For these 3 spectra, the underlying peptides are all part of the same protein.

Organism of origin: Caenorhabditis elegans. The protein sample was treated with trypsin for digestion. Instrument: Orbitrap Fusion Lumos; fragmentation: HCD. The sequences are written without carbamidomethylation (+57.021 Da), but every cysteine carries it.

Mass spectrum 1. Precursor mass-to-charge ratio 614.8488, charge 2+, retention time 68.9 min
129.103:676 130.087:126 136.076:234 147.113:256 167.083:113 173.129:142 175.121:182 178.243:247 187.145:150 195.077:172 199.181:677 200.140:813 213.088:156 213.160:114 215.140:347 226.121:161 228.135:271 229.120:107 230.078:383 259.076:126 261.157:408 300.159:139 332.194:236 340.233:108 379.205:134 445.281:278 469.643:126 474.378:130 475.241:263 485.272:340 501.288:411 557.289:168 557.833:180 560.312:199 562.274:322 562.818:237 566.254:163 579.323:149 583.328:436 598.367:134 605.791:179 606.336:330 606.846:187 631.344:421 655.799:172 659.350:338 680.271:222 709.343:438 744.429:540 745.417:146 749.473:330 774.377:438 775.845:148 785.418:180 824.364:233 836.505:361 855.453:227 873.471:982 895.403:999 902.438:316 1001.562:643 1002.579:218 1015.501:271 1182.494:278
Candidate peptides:
- NLKEIADIANK, confident
Explained peaks: 129.10 is y1-18, 130.09 is y1-17, 147.11 is y1, 200.14 is a2, 228.14 is b2, 261.16 is y2, 300.16 is int. IAD, 332.19 is y3, 445.28 is y4, 485.27 is b4, 501.29 is y9^2+, 557.83 is y10^2+, 560.31 is y5, 606.34 is p-17^2+, 631.34 is y6, 744.43 is y7, 855.45 is y8-18, 873.47 is y8, 1001.56 is y9

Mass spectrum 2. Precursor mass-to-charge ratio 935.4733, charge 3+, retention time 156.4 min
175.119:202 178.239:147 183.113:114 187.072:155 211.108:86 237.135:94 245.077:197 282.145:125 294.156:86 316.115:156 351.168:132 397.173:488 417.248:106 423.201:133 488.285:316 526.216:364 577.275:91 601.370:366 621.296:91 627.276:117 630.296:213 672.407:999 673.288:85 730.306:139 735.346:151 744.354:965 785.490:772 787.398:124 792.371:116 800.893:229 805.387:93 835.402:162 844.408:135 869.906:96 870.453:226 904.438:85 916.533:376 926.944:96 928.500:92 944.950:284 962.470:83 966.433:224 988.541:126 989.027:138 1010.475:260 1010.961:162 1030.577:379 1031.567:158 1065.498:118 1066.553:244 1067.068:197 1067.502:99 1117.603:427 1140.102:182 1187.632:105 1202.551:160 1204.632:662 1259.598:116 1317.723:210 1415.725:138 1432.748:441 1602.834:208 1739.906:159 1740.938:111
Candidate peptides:
- [-17.0265]-QVADEFGVHVHGIDLSSNMLAIALER, confident
Explained peaks: 175.12 is y1, 183.11 is a2, 187.07 is int. AD, 211.11 is b2, 237.14 is int. VH, 245.08 is int. DE, 282.15 is b3, 294.16 is int. GVH, 316.12 is int. ADE, 397.17 is b4, 417.25 is y3, 423.20 is int. HGID, 488.29 is y4, 526.22 is b5, 601.37 is y5, 621.30 is b12-18^2+, 630.30 is b12^2+, 672.41 is y6, 673.29 is b6, 730.31 is b7, 735.35 is b14-18^2+, 744.35 is b14^2+, 785.49 is y7, 792.37 is b15-17^2+, 800.89 is b15^2+, 835.40 is b16-18^2+, 844.41 is b16^2+, 870.45 is y16^2+, 916.53 is y8, 944.95 is b18^2+, 966.43 is b9, 1010.48 is b19^2+, 1030.58 is y9, 1065.50 is b10, 1117.60 is y10, 1140.10 is y21^2+, 1202.55 is b11, 1204.63 is y11, 1259.60 is b12, 1317.72 is y12, 1415.73 is y13-17, 1432.75 is y13, 1602.83 is y15, 1739.91 is y16

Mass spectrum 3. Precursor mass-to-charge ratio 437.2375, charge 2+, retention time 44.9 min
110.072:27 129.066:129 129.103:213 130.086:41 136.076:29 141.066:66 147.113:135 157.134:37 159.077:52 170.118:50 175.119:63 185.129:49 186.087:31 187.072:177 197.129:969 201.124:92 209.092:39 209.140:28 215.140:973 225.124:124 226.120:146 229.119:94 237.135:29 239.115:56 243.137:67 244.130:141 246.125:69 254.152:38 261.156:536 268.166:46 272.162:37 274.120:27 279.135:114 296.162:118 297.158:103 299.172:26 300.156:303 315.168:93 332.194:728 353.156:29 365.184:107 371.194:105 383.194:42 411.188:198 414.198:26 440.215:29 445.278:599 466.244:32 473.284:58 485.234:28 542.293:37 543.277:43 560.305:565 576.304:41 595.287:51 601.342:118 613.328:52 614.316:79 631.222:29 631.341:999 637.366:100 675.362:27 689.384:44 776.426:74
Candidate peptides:
- EIADIANK, confident
Explained peaks: 129.10 is y1-18, 130.09 is y1-17, 147.11 is y1, 157.13 is int. IA-28, 159.08 is int. AD-28, 185.13 is int. IA, 186.09 is int. AN, 187.07 is int. AD, 201.12 is int. DI-28, 215.14 is a2, 225.12 is b2-18, 229.12 is int. DI, 243.14 is b2, 244.13 is y2-17, 261.16 is y2, 296.16 is b3-18, 299.17 is int. IAN, 300.16 is int. IAD, 315.17 is y3-17, 332.19 is y3, 371.19 is int. ADIA, 411.19 is b4-18, 414.20 is int. DIAN, 445.28 is y4, 543.28 is y5-17, 560.31 is y5, 614.32 is y6-17, 631.34 is y6

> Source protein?
Phosphoethanolamine N-methyltransferase 2 (pmt-2, Q22993).

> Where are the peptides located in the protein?
QVADEFGVHVHGIDLSSNMLAIALER (241-266), NLKEIADIANK (353-363), EIADIANK (356-363).

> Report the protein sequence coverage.
37 of 437 residues, which is 8%.